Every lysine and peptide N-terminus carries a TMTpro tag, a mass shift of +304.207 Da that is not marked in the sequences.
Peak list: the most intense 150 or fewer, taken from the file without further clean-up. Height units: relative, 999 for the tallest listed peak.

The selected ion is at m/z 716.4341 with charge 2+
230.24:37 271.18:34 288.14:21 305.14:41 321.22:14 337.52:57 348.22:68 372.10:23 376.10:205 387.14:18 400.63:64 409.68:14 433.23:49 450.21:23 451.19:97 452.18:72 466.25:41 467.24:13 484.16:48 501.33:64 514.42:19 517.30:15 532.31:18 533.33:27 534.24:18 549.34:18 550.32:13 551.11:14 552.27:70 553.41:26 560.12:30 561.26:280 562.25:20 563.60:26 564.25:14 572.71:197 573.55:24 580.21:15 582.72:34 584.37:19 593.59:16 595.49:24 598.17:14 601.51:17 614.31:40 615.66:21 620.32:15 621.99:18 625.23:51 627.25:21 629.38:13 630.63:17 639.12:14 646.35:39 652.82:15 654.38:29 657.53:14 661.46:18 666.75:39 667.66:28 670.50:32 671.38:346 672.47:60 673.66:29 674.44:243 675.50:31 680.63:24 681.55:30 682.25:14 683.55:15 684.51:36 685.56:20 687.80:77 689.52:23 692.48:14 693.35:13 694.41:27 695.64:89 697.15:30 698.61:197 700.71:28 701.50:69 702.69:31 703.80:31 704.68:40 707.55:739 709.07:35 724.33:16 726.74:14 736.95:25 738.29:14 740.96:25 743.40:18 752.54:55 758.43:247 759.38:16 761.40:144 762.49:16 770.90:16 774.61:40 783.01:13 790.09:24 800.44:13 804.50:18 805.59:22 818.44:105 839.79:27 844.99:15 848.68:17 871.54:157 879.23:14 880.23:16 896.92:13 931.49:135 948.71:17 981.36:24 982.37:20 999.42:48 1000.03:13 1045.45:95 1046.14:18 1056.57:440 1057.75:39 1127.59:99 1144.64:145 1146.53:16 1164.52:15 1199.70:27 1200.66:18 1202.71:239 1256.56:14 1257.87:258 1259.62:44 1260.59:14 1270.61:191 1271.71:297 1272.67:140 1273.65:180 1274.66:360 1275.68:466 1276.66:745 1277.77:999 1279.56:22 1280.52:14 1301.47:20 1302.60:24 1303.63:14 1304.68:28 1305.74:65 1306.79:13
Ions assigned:
288.14,y2
501.33,y4
614.31,y5
671.38,y6
758.43,y7
871.54,y8
1056.57,y10
376.10,b1
433.23,b2
561.26,b3
674.44,b4
761.40,b5
818.44,b6
931.49,b7
1045.45,b8
1144.64,b9
1257.87,b10
271.18,y2-17
654.38,y6-17
1127.59,b9-17
348.22,a1
533.33,a3
646.35,a4
707.55,parent-18(2+)
562.25,b3 M+1
672.47,y6 M+1
675.50,b4 M+1
759.38,y7 M+1
762.49,b5 M+1
1057.75,y10 M+1
First choice: AGQISGLNVLR, probability 99%
Theoretical neutral mass: 1430.8530 Da
Intensity explained: 38%
Protein match: Stress-70 protein, mitochondrial (Hspa9, P38647)
Position in protein: 208-218
Taxon: Mus musculus
Precursor neutral mass: 1430.854 Da
Residues whose order the peaks leave open: none

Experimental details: The sample material stems from Mus musculus. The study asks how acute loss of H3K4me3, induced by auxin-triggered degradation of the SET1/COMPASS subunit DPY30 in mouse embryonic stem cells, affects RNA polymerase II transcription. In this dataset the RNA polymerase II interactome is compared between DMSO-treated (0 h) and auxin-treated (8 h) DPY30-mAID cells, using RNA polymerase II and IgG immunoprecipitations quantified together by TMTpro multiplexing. Sample details: strain: E14 embryonic stem cells, DPY30-mAID; material: cells; extract: immunoprecipitate; mixed conditions: vehicle (DMSO) 0 h and auxin 8 h; anti-RNA polymerase II and IgG control pull-downs. Proteins were proteolysed with trypsin. Mass spectrometer: Orbitrap Fusion Lumos. Fragmentation method: CID. MS2 resolution: low (0.5 m/z tolerance).